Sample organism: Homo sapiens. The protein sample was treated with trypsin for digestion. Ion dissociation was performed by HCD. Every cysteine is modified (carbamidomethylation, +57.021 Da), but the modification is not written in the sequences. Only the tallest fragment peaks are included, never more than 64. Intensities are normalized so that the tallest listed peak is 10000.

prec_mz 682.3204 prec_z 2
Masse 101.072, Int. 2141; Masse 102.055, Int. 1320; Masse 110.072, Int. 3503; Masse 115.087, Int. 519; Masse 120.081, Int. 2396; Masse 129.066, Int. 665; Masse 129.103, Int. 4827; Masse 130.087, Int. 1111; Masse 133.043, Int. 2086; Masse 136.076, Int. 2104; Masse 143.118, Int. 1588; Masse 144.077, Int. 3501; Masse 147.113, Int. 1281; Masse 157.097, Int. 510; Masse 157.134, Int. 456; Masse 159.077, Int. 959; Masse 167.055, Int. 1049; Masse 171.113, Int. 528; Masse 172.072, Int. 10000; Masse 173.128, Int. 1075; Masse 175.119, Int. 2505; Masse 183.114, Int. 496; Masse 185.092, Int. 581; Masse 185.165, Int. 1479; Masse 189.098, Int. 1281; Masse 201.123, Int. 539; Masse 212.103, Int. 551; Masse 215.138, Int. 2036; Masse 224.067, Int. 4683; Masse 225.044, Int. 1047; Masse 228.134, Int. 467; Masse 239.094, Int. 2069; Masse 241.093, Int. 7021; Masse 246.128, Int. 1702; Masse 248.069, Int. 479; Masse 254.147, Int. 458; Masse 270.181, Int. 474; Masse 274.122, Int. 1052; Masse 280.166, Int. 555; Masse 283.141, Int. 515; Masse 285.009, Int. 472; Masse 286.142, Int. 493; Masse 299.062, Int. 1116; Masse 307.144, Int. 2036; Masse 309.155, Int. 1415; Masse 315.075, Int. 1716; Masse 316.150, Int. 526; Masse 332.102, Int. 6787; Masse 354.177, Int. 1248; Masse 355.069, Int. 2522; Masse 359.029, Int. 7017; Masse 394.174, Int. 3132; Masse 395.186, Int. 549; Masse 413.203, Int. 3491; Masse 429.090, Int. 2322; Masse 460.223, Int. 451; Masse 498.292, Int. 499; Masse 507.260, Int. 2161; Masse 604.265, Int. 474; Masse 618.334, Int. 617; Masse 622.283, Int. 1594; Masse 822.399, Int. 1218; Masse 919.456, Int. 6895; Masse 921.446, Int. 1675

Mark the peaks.
147.113 is y1+ +K, 307.144 is y2+ +C, 394.174 is y3+ +S, 507.260 is y4+ +L, 622.283 is y5+ +D, 822.399 is y7+ +SL, 919.456 is y8+ +P, 172.072 is b1+ +[+43.0058]-Q, 332.102 is b2+ +C, 129.103 is y1-H2O+, 130.087 is y1-NH3+, 315.075 is b2-NH3+, 144.077 is a1+, 316.150 is internal SLD, 413.203 is internal PSLD, 101.072 is imm. Q, 133.043 is imm. C(cam)

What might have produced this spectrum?
[+43.0058]-QCLPSLDLSCK
Match probability: 99%

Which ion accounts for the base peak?
The peak at m/z 172.072 comes from b1+, that is, the first residue (Q), charge 1+.